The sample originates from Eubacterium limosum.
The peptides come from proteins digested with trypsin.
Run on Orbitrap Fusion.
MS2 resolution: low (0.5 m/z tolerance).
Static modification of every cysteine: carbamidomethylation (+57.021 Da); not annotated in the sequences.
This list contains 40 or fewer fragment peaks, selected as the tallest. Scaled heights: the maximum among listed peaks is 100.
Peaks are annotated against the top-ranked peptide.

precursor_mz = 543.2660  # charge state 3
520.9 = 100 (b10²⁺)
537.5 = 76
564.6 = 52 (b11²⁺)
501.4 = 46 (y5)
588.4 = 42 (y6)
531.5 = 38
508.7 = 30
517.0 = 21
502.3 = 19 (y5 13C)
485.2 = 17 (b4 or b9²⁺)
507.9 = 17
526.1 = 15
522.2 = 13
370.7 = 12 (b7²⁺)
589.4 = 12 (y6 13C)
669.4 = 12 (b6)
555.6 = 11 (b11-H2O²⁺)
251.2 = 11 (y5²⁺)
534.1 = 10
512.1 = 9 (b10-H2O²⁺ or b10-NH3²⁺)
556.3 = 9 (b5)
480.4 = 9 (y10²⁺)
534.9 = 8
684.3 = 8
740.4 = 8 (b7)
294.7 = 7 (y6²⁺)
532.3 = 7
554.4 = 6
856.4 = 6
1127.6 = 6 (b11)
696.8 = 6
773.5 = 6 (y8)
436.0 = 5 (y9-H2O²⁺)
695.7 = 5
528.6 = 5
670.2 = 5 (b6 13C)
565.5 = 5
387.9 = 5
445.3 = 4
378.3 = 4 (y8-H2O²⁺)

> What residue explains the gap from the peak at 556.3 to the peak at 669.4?
That is a gap of 113.1, so it matches leucine or isoleucine (L/I) (residue mass 113.1).

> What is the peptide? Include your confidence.
#1 HAFEALADNASPAASR, 99%

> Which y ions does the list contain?
y5, y6, y8 and y10.